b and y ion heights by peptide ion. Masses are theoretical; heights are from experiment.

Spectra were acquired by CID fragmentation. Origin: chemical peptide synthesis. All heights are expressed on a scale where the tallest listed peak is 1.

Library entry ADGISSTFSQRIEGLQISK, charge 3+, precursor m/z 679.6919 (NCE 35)
	234.145(0.002) = y2
	238.147(0.001) = y4 2+
	244.093(0.015) = b3
	323.200(0.001) = y6 2+
	347.229(0.003) = y3
	357.177(0.036) = b4
	444.209(0.012) = b5
	444.263(0.012) = y8 2+
	475.287(0.005) = y4
	522.314(0.017) = y9 2+
	531.241(0.005) = b6
	575.778(0.018) = b11 2+
	586.343(0.012) = y10 2+
	588.372(0.003) = y5
	629.859(0.053) = y11 2+
	632.289(0.024) = b7
	632.320(0.024) = b12 2+
	645.393(0.024) = y6
	696.841(0.006) = b13 2+
	703.394(0.065) = y12 2+
	725.352(0.004) = b14 2+
	753.917(0.037) = y13 2+
	774.436(0.036) = y7
	781.894(0.003) = b15 2+
	797.433(0.155) = y14 2+
	840.949(1.000) = y15 2+
	845.923(0.004) = b16 2+
	866.389(0.002) = b9
	887.520(0.013) = y8
	902.465(0.007) = b17 2+
	994.448(0.003) = b10
	1043.621(0.001) = y9
	1150.549(0.001) = b11
	1263.633(0.001) = b12

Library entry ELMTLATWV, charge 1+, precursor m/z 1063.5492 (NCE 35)
	304.166(0.005) = y2
	374.174(0.009) = b3
	405.213(0.025) = y3
	475.222(0.008) = b4
	476.250(0.006) = y4
	588.306(0.103) = b5
	589.334(0.036) = y5
	659.343(0.263) = b6
	690.382(0.072) = y6
	760.391(0.362) = b7
	821.423(0.047) = y7
	934.507(0.007) = y8
	946.470(1.000) = b8

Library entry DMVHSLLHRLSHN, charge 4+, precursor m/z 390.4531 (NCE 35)
	133.061(0.006) = y1
	179.079(0.002) = y3 2+
	209.450(0.003) = y5 3+
	242.105(0.003) = b4 2+
	247.075(0.039) = b2
	255.137(0.006) = y6 3+
	270.120(0.002) = y2
	292.831(0.006) = y7 3+
	330.526(0.004) = y8 3+
	342.163(0.006) = b6 2+
	346.143(0.012) = b3
	357.152(0.009) = y3
	359.537(0.013) = y9 3+
	382.202(0.198) = y6 2+
	398.705(0.001) = b7 2+
	401.554(0.001) = b10 3+
	405.223(0.082) = y10 3+
	430.564(0.002) = b11 3+
	438.246(1.000) = y11 3+
	438.744(1.000) = y7 2+
	467.234(0.007) = b8 2+
	470.236(0.013) = y4
	476.251(0.022) = b12 3+
	481.926(0.051) = y12 3+
	495.286(0.006) = y8 2+
	538.802(0.036) = y9 2+
	545.285(0.001) = b9 2+
	570.234(0.010) = b5
	601.827(0.001) = b10 2+
	607.331(0.004) = y10 2+
	626.337(0.001) = y5
	645.343(0.001) = b11 2+
	683.318(0.003) = b6
	713.872(0.001) = b12 2+
	763.396(0.001) = y6
	796.402(0.001) = b7

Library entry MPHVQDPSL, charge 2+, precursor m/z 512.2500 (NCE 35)
	219.134(0.252) = y2
	229.101(0.021) = b2
	233.118(0.019) = b4 2+
	297.147(0.002) = b5 2+
	316.187(0.814) = y3
	354.660(0.029) = b6 2+
	366.159(0.079) = b3
	403.187(0.077) = b7 2+
	431.214(0.376) = y4
	446.703(1.000) = b8 2+
	446.730(1.000) = y8 2+
	465.228(0.109) = b4
	559.272(0.084) = y5
	593.286(0.375) = b5
	658.341(0.038) = y6
	708.313(0.872) = b6
	795.400(0.035) = y7
	805.366(0.094) = b7
	892.398(0.402) = b8
	892.452(0.402) = y8

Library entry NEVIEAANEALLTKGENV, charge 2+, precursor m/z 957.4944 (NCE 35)
	343.161(0.234) = b3
	361.172(0.014) = y3
	418.193(0.128) = y4
	456.245(0.098) = b4
	537.295(0.011) = y10 2+
	546.288(1.000) = y5
	585.288(0.108) = b5
	594.317(0.023) = y11 2+
	647.336(0.896) = y6
	656.325(0.148) = b6
	665.354(0.024) = y13 2+
	727.362(0.218) = b7
	729.875(0.044) = y14 2+
	748.901(0.075) = b14 2+
	760.420(0.972) = y7
	777.412(0.152) = b15 2+
	786.417(0.097) = y15 2+
	835.952(0.054) = y16 2+
	841.933(0.352) = b16 2+
	873.504(0.575) = y8
	900.473(0.237) = y17 2+
	944.541(0.300) = y9
	970.448(0.191) = b9
	1041.485(0.444) = b10
	1073.584(0.129) = y10
	1154.569(0.789) = b11
	1187.627(0.402) = y11
	1258.664(0.297) = y12
	1267.653(0.787) = b12
	1329.701(0.287) = y13
	1368.701(0.860) = b13
	1458.743(0.285) = y14
	1496.796(0.350) = b14
	1553.817(0.100) = b15
	1571.828(0.149) = y15
	1670.896(0.018) = y16
	1682.859(0.381) = b16
	1796.902(0.001) = b17

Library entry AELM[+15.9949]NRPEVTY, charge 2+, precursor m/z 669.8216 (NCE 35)
	201.087(0.025) = b2
	283.129(0.328) = y2
	314.171(0.025) = b3
	382.197(0.028) = y3
	414.705(0.006) = b7 2+
	461.206(0.048) = b4
	479.227(0.076) = b8 2+
	511.240(0.014) = y4
	513.240(0.007) = y8 2+
	528.761(0.174) = b9 2+
	569.782(0.530) = y9 2+
	575.249(0.016) = b5
	579.285(1.000) = b10 2+
	608.293(0.295) = y5
	634.303(0.030) = y10 2+
	731.350(0.302) = b6
	764.394(0.039) = y6
	828.403(0.011) = b7
	878.437(0.090) = y7
	957.446(0.113) = b8
	1025.472(0.063) = y8
	1056.514(0.587) = b9
	1138.556(0.041) = y9
	1157.562(0.048) = b10
	1267.599(0.001) = y10

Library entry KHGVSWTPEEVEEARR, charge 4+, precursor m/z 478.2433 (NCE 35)
	141.422(0.001) = b4 3+
	166.114(0.001) = y2 2+
	175.119(0.010) = y1
	177.771(0.001) = y4 3+
	201.632(0.027) = y3 2+
	211.629(0.006) = b4 2+
	232.459(0.005) = b6 3+
	255.145(0.012) = b5 2+
	266.142(0.021) = b7 3+
	266.154(0.021) = y4 2+
	266.161(0.021) = b2
	298.492(0.001) = b8 3+
	323.183(0.009) = b3
	330.675(0.030) = y5 2+
	331.220(0.030) = y2
	348.185(0.032) = b6 2+
	372.188(0.748) = y9 3+
	380.209(0.042) = y6 2+
	384.521(0.129) = b10 3+
	398.709(0.378) = b7 2+
	402.257(0.007) = y3
	405.870(0.129) = y10 3+
	417.544(0.004) = b11 3+
	422.251(0.039) = b4
	444.730(0.164) = y7 2+
	447.235(0.010) = b8 2+
	460.558(0.012) = b12 3+
	503.572(0.003) = b13 3+
	509.252(0.076) = y8 2+
	509.283(0.076) = b5
	511.756(0.019) = b9 2+
	527.251(0.003) = b14 3+
	529.930(0.008) = y13 3+
	531.300(0.010) = y4
	557.778(1.000) = y9 2+
	576.278(0.021) = b10 2+
	579.285(0.010) = b15 3+
	594.624(0.039) = y15 3+
	608.302(0.175) = y10 2+
	660.342(0.006) = y5
	690.333(0.003) = b12 2+
	695.362(0.039) = b6
	701.341(0.033) = y11 2+
	744.857(0.025) = y12 2+
	754.854(0.010) = b13 2+
	759.411(0.001) = y6
	790.373(0.002) = b14 2+
	794.392(0.001) = y13 2+
	796.410(0.093) = b7
	822.902(0.002) = y14 2+
	893.463(0.001) = b8
	1017.496(0.001) = y8

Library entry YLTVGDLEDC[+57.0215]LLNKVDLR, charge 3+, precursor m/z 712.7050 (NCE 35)
	277.155(0.140) = b2
	288.203(0.173) = y2
	315.700(0.001) = y5 2+
	378.202(0.072) = b3
	403.230(0.009) = y3
	429.264(0.005) = y7 2+
	477.271(0.021) = b4
	502.298(0.009) = y4
	534.292(0.009) = b5
	565.821(0.066) = y9 2+
	623.335(0.042) = y10 2+
	630.393(0.011) = y5
	649.319(0.030) = b6
	744.398(0.094) = y12 2+
	744.436(0.094) = y6
	762.403(0.013) = b7
	801.911(0.102) = y13 2+
	817.908(0.008) = b14 2+
	830.422(1.000) = y14 2+
	857.520(0.010) = y7
	867.443(0.008) = b15 2+
	879.956(0.457) = y15 2+
	891.446(0.012) = b8
	970.604(0.003) = y8
	987.022(0.076) = y17 2+
	1006.473(0.007) = b9
	1130.635(0.008) = y9
	1166.503(0.002) = b10
	1245.662(0.001) = y10
	1279.588(0.003) = b11
	1374.705(0.005) = y11
	1392.672(0.002) = b12
	1487.789(0.001) = y12
	1506.714(0.002) = b13
	1602.816(0.002) = y13